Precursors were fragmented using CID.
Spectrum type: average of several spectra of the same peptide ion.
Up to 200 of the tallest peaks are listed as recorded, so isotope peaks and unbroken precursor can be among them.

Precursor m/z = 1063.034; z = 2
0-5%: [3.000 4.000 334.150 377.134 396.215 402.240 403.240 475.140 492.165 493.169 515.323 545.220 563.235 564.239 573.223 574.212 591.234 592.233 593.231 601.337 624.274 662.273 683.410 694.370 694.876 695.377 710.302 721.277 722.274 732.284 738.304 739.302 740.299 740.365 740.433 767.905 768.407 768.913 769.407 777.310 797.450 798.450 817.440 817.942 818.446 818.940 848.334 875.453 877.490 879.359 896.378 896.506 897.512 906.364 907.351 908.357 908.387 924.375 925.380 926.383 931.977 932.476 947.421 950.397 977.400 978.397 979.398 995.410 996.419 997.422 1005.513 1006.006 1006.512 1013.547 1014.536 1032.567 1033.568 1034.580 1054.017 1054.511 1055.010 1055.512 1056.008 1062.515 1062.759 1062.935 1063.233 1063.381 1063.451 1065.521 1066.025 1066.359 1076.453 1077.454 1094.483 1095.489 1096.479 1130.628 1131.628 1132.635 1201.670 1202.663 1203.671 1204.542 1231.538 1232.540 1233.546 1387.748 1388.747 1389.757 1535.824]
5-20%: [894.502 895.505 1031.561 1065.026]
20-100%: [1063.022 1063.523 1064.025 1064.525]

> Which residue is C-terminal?
R (arginine).

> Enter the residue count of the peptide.
19 residues.

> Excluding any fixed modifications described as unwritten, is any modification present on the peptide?
Nope.

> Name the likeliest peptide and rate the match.
* DFNDVFWAVHPGGPAILNR - secure

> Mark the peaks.
402.240 y3 +LNR
515.323 y4 +I
683.410 y6 +PA
740.433 y7 +G
797.450 y8 +G
894.502 y9 +P
1031.561 y10 +H
1130.628 y11 +V
1201.670 y12 +A
601.337 y12++
1387.748 y13 +W
694.370 y13++
767.905 y14++ +F
817.440 y15++ +V
931.977 y17++ +ND
1005.513 y18++ +F
492.165 b4
591.234 b5 +V
738.304 b6 +F
924.375 b7 +W
995.410 b8 +A
1094.483 b9 +V
1231.538 b10 +H
877.490 y9-NH3
1014.536 y10-NH3
475.140 b4-NH3
573.223 b5-H2O
574.212 b5-NH3
721.277 b6-NH3
906.364 b7-H2O
907.351 b7-NH3
977.400 b8-H2O
978.397 b8-NH3
1077.454 b9-NH3
563.235 a5
710.302 a6
896.378 a7
1054.017 p-H2O++
1054.511 p-NH3++
1063.022 p++
334.150 int FW
403.240 y3 isotope
493.169 b4 isotope
564.239 a5 isotope
592.233 b5 isotope
694.876 y13++ isotope
695.377 y13++ 2nd isotope
722.274 b6-NH3 isotope
739.302 b6 isotope
740.299 b6 2nd isotope
768.407 y14++ isotope
768.913 y14++ 2nd isotope
769.407 y14++ 3rd isotope
798.450 y8 isotope
817.942 y15++ isotope
818.446 y15++ 2nd isotope
818.940 y15++ 3rd isotope
895.505 y9 isotope
896.506 y9 2nd isotope
897.512 y9 3rd isotope
908.357 b7-NH3 isotope
925.380 b7 isotope
926.383 b7 2nd isotope
932.476 y17++ isotope
979.398 b8-NH3 isotope
996.419 b8 isotope
997.422 b8 2nd isotope
1006.006 y18++ isotope
1006.512 y18++ 2nd isotope
1032.567 y10 isotope
1033.568 y10 2nd isotope
1034.580 y10 3rd isotope
1055.010 p-NH3++ isotope
1055.512 p-NH3++ 2nd isotope
1056.008 p-NH3++ 3rd isotope
1095.489 b9 isotope
1096.479 b9 2nd isotope
1131.628 y11 isotope
1132.635 y11 2nd isotope
1202.663 y12 isotope
1203.671 y12 2nd isotope
1232.540 b10 isotope
1233.546 b10 2nd isotope
1388.747 y13 isotope
1389.757 y13 2nd isotope